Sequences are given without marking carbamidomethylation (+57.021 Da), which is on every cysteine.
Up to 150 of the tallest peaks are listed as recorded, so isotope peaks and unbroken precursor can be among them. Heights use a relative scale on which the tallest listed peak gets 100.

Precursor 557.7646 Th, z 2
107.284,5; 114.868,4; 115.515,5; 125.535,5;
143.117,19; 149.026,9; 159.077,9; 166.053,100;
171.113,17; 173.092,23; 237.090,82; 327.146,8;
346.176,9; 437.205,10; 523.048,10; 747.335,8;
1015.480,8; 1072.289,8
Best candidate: VAGTWYSLAM[Oxidation]
Est. probability: 85%
Modifications: oxidation on M10 | Elemental formula: C51H75N11O15S | Theoretical neutral mass: 1113.5165 Da | Explained intensity: 79% | Bonds covered: 4 of 9 | From protein: Beta-lactoglobulin (LGB, P02754) | Taxon: Bos taurus | Cleavage: one end was not made by the enzyme
Assignments: 143.12 (a2) | 159.08 (int(GT)) | 166.05 (y1) | 171.11 (b2) | 173.09 (y2-CH4SO) | 237.09 (y2) | 437.21 (y4) | 747.34 (b7-H2O)

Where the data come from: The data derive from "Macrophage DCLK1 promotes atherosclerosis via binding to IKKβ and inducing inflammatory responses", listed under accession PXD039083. The sample was sourced from Homo sapiens. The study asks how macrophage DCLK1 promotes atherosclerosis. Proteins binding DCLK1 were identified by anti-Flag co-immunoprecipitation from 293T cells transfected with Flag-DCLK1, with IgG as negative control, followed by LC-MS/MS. Sample details: strain: HEK293T; material: cell lysate immunoprecipitate; genotype: Flag-DCLK1 overexpression; extract: co-immunoprecipitation. The proteins underwent trypsin digestion. How were the spectra acquired? On Q Exactive Plus, using HCD.